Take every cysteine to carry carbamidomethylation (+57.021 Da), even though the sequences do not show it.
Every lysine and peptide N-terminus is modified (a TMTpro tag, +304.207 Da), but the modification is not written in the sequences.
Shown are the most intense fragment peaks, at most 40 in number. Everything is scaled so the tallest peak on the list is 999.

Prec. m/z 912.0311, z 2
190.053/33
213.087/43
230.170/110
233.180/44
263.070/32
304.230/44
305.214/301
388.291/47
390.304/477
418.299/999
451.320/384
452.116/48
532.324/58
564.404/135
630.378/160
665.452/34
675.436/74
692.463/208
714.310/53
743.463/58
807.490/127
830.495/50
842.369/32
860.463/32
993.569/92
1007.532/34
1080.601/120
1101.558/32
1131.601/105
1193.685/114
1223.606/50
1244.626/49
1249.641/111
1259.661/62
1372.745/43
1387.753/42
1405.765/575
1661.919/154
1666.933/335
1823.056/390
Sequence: IPDLSWDQLK (prob. 99%)
PTMs: only the fixed ones
Formula: C72[13C]14H137N15[15N]4O23
Monoisotopic mass: 1822.0486 Da
Mass error: -0.5 ppm
Bonds covered: 8 of 9
Protein match: Presequence protease, mitochondrial (PITRM1, A0A9F5J351)
Location: 146-155
Species: Python bivittatus
Interpreted peaks: 213.087 -> internal PD | 305.214 -> cleaved tag | 390.304 -> a1 | 418.299 -> b1 | 451.320 -> y1 | 564.404 -> y2 | 630.378 -> b3 | 675.436 -> y3-NH3 | 692.463 -> y3 | 714.310 -> internal PDLSWD | 743.463 -> b4 | 807.490 -> y4 | 830.495 -> b5 | 993.569 -> y5 | 1080.601 -> y6 | 1131.601 -> b7 | 1193.685 -> y7 | 1259.661 -> b8 | 1372.745 -> b9 | 1387.753 -> y9-H2O | 1405.765 -> y9 | 1823.056 -> precursor

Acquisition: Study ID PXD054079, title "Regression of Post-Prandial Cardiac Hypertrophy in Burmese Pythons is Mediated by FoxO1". Derived from Python bivittatus. Sample conditions: material: heart ventricle tissue; mixed: pooled feeding timepoints (TMT multiplex). Proteolysis was carried out with trypsin. The experiment used Q Exactive HF-X as its mass spectrometer. Fragments with a clear isotope pattern were recalculated as singly charged ions.